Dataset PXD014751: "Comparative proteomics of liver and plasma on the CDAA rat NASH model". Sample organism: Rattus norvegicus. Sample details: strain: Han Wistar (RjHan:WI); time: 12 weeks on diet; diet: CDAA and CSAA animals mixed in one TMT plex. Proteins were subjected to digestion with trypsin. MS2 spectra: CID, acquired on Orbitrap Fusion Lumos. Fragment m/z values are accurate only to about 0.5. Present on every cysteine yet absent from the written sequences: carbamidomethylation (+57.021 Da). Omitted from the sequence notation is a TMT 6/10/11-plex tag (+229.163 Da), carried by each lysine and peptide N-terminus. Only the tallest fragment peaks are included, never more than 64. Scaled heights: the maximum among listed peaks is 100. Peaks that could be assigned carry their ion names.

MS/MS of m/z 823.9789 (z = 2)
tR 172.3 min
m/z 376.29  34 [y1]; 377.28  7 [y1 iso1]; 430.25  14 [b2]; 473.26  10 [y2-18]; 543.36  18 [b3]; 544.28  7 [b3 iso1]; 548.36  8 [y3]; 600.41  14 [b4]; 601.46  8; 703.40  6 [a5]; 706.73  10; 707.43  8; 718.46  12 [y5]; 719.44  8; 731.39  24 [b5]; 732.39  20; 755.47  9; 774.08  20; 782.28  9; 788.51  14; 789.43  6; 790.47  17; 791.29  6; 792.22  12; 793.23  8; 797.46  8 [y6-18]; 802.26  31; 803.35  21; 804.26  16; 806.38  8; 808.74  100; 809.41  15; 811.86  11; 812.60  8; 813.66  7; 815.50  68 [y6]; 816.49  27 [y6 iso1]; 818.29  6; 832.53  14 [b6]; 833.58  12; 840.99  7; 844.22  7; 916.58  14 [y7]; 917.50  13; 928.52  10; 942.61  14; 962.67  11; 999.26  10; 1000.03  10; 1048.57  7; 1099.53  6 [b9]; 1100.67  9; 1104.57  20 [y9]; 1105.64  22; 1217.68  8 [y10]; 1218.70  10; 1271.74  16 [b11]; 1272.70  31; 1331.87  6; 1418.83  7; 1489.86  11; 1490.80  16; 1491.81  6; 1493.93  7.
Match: SILGMTPGLGDK, 99%
PTMs: only the fixed ones; Molecular formula: C67[13C]8H129N15[15N]2O21S; Error: -2.8 ppm; Intensity explained: 36%; Bond coverage: 8 of 11; From protein: Glutamate dehydrogenase 1, mitochondrial (Glud1, P10860); Protein positions: 291-302; Precursor neutral mass: 1645.943 Da